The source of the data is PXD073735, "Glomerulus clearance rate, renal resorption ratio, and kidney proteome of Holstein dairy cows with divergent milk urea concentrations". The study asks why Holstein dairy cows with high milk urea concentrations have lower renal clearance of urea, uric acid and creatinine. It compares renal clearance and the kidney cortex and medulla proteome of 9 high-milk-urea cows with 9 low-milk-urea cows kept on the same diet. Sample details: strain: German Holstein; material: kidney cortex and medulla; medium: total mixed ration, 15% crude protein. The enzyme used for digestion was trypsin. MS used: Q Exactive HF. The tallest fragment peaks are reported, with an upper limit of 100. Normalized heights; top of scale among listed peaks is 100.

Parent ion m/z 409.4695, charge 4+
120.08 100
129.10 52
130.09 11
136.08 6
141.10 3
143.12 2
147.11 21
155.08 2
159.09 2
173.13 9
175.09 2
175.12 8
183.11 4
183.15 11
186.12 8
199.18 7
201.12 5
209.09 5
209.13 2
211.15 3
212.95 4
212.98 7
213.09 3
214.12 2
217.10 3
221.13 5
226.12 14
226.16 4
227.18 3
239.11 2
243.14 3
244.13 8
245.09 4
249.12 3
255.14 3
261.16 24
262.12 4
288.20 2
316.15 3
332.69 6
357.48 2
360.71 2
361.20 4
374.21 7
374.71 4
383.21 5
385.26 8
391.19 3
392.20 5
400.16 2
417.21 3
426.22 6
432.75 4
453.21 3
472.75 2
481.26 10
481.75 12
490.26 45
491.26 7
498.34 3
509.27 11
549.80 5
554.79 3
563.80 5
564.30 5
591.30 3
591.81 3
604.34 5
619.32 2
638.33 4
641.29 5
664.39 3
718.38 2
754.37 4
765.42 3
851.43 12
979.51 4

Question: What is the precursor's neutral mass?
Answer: A neutral mass of 1633.849 Da follows from (m/z − 1.00728) × 4.

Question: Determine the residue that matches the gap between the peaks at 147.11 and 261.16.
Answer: The difference is 114.05, which corresponds to asparagine (N), residue mass 114.04.

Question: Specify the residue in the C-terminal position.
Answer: Lysine (K).

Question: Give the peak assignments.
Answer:
m/z 120.08: Imm-F
m/z 129.10: y1-H2O
m/z 130.09: y1-NH3
m/z 147.11: y1
m/z 173.13: int(IS-CO)
m/z 183.11: int(IS-H2O)
m/z 183.15: int(PI-CO)
m/z 201.12: int(IS)
m/z 209.13: b2-NH3
m/z 211.15: int(PI)
m/z 221.13: int(FT-CO)
m/z 226.16: b2
m/z 239.11: int(TH)
m/z 243.14: y2-H2O
m/z 244.13: y2-NH3
m/z 249.12: int(FT)
m/z 255.14: y4²⁺
m/z 261.16: y2
m/z 262.12: int(FN)
m/z 316.15: int(TVD)
m/z 332.69: b6²⁺
m/z 374.21: b7-H2O²⁺
m/z 374.71: b7-NH3²⁺
m/z 383.21: b7²⁺
m/z 391.19: y3-NH3
m/z 432.75: b8²⁺
m/z 453.21: int(HTVD)
m/z 481.26: b9-H2O²⁺
m/z 481.75: b9-NH3²⁺
m/z 490.26: b9²⁺
m/z 491.26: y4-H2O
m/z 509.27: y4
m/z 554.79: b10-H2O²⁺
m/z 563.80: b10²⁺
m/z 564.30: b10²⁺ iso1
m/z 638.33: y5-H2O
m/z 664.39: b6
m/z 765.42: b7
m/z 979.51: b9

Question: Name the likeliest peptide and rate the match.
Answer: KPISTHTVDFTFNK (99%)

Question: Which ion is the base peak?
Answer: m/z 120.08 represents Imm-F, namely the immonium ion of phenylalanine.

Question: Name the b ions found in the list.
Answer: b2, b6, b7, b8, b9 and b10.

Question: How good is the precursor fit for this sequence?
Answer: Theoretical m/z 409.4689; mass error +1.5 ppm.